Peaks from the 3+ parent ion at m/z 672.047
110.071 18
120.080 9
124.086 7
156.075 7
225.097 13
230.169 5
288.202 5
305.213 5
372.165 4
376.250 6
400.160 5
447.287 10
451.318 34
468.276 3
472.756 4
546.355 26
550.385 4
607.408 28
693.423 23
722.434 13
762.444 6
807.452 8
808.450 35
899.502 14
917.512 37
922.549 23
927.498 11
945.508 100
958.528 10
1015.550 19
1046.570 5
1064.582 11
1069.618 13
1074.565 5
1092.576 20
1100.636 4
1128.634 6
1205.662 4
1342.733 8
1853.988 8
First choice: (tmtpro)-AAVFN(deam)HFISDGVK(tmtpro) - 99%
Modifications: a TMTpro tag on the N-terminus, deamidation on N5 and a TMTpro tag on K13
Chemical formula: C81[13C]14H146N18[15N]4O25
Intensity explained: 76%
Backbone bonds with an ion: 12 of 12
Protein: Complement C3 (C3, P01027)
Residues: 914-926
Taxon: Mus musculus
Residues whose order the peaks leave open: none
Labelled peaks:
945.508	b(6)
917.512	a(6)
808.450	b(5)
451.318	y(1)
607.408	y(3)
546.355	b(3)
922.549	y(6)
693.423	b(4)
1092.576	b(7)
110.071	Imm-H
1069.618	y(7)
722.434	y(4)
1064.582	a(7)
927.498	b(6)-H2O
447.287	b(2)
120.080	Imm-F
376.250	b(1)
400.160	internal FN(deam)H
1074.565	b(7)-H2O
305.213	intact tag
550.385	y(2)
1205.662	b(8)

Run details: Organism of origin: Mus musculus. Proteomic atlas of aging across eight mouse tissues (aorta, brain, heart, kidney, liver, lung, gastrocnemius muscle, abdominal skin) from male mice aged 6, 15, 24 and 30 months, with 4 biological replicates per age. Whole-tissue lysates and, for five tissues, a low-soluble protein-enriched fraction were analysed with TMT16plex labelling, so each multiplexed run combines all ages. The sample: strain: C57BL/6J; genotype: wild type; mixed in run: ages 6, 15, 24 and 30 months. The peptides result from digestion with trypsin. Instrument of acquisition: Orbitrap Fusion Lumos.